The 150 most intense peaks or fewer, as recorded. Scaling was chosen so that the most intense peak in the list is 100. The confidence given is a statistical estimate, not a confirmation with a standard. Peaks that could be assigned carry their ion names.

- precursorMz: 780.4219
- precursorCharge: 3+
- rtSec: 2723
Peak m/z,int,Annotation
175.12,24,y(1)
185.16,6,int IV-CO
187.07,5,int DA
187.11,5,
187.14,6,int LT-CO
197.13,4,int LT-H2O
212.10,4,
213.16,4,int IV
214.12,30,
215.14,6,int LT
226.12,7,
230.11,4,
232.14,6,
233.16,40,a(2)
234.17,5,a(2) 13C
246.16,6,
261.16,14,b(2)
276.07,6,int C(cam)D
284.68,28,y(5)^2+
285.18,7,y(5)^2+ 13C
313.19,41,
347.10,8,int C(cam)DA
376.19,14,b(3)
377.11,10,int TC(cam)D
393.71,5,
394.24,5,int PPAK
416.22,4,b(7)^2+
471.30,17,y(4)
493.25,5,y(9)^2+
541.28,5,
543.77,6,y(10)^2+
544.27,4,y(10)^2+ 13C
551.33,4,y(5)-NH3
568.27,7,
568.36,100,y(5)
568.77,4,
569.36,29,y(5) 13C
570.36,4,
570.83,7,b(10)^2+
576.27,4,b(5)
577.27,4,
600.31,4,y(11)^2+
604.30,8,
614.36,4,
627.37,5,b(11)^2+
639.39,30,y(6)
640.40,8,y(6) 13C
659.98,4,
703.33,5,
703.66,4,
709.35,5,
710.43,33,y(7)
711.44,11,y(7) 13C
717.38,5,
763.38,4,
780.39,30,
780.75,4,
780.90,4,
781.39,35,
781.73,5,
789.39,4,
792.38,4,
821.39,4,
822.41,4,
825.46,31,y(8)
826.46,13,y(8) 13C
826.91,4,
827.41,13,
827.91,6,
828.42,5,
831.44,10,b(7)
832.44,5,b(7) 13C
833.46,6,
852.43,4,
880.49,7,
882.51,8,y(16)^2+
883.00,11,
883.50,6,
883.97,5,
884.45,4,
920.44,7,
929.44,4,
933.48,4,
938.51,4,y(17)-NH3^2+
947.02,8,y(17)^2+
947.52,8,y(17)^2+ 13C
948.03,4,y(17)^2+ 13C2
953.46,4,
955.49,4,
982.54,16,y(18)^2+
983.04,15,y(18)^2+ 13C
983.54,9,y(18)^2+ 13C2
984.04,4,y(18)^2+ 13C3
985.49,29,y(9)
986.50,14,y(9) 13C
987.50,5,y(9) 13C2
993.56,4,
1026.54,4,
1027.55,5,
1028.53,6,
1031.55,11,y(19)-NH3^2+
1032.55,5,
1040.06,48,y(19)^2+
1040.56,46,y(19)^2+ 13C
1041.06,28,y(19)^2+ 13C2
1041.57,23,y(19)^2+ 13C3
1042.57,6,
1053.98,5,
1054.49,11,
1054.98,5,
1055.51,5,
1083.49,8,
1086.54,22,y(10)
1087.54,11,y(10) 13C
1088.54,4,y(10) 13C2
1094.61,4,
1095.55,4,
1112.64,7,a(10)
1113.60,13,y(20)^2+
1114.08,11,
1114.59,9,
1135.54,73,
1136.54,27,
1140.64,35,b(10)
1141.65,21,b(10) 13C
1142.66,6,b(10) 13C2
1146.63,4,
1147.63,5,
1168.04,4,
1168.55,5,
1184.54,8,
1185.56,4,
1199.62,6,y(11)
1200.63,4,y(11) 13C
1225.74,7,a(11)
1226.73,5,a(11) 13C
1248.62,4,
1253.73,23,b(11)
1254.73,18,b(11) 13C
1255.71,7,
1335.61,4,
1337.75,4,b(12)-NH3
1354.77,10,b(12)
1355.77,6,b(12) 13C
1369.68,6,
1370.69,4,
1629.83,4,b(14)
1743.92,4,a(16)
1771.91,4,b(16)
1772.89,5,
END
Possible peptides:
* LFDAEVRPIVLTC(cam)DAAPPAKR (confidence 99%)
Chemical formula: C104H171N29O30S | Monoisotopic mass: 2338.2467 Da | Mass error: -1.2 ppm | Bonds covered: 15 of 20 | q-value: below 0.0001 | From protein: 5-amino-6-(5-phosphoribosylamino)uracil reductase (Riboflavin biosynthesis protein ribD) (ribD, Q0RNX4) | Protein positions: 161-181 | Species: Frankia alni | Observed mass: 2338.244 Da | Stretches of unproven order: V6-R7, P8-V10, P18-K20

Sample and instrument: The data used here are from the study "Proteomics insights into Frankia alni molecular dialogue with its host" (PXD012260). Organism of origin: Frankia alni ACN14a. Sample conditions: strain: ACN14a. Digestion enzyme: trypsin. Instrument = Q Exactive.